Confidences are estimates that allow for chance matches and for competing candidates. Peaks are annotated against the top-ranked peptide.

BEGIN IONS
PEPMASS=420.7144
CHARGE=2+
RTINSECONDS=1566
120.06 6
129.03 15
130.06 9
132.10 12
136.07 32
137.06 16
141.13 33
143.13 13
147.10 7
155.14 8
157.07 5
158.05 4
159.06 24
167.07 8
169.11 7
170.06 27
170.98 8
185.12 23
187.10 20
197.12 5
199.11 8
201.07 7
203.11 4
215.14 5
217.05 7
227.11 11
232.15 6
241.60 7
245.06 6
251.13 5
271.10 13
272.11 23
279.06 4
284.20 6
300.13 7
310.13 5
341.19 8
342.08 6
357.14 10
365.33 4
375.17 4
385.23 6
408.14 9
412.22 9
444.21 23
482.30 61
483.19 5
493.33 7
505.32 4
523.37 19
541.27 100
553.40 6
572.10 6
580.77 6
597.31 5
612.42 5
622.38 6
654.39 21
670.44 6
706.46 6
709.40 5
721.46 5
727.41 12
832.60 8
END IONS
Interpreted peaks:
y1: 185.12
y3: 357.14
y4: 444.21
y5: 541.27
y5 2+: 271.10
y6: 727.41
y1-H2O: 167.07
y6-H2O: 709.40
a2: 272.11
imm(W): 159.06
Ranking: {"LWPSGDR(+10)": 0.99}
PTMs: a heavy SILAC label on R7; Calculated mass: 839.4165 Da; Error: -2.7 ppm; Backbone bonds with an ion: 5 of 6; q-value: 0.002; Source protein: Bifunctional phosphoribosylaminoimidazole carboxylase/phosphoribosylaminoimidazole succinocarboxamide synthetase (PAICS, P22234); Residues: 216-222; Order not shown by the fragments: G5-D6

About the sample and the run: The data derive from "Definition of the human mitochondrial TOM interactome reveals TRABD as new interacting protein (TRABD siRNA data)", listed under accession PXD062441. The sample analysed here came from Homo sapiens. Conditions of this sample: strain: HEK293 Flp-In T-REx; material: whole cell lysate; medium: SILAC DMEM high glucose with 10% dialyzed FBS; time: 72 h after siRNA transfection; silac mix: TRABD siRNA versus non-targeting siRNA. Protein digestion was performed with trypsin. The mass spectrometer used was Orbitrap Ascend, with HCD as the fragmentation method. MS2 resolution: low (0.5 m/z tolerance).